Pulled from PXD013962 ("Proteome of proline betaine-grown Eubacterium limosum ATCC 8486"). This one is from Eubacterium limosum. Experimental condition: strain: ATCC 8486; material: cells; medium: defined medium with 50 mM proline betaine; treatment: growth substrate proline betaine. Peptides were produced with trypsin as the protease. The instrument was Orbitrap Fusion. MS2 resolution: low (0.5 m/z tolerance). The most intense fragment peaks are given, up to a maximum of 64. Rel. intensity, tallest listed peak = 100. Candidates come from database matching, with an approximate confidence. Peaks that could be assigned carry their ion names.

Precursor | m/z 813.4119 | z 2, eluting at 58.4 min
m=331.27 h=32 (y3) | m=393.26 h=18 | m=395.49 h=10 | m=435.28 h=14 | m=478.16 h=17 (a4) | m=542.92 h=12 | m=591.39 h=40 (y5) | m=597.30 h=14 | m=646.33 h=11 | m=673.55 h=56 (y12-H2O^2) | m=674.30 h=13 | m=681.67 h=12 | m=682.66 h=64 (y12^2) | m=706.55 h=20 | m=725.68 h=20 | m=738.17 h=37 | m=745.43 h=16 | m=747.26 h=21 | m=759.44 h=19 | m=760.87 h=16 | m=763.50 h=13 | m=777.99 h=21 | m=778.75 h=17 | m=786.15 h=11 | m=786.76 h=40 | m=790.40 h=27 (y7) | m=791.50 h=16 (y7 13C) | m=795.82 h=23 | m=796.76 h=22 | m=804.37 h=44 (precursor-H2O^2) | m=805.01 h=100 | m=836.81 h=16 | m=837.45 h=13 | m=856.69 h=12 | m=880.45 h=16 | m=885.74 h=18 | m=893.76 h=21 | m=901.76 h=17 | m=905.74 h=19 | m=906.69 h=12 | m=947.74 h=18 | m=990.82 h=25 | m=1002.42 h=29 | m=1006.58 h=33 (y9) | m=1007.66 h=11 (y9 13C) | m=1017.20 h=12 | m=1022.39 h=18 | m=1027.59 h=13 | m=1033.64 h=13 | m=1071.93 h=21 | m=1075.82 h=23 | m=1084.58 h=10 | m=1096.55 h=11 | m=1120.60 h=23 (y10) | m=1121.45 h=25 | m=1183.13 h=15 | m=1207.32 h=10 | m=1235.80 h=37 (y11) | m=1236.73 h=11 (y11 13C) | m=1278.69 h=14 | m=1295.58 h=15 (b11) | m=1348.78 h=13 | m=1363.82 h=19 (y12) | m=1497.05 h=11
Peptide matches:
1) YVQDNTDAQFIALK	99%
PTMs: none | Molecular formula: C73H112N18O24 | Calculated mass: 1624.8097 Da | Precursor mass error: -0.3 ppm | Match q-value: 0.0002 | Protein: Acetyl-CoA decarbonylase/synthase complex subunit delta (acsD, A0AAC9QTQ6) | Protein positions: 79-92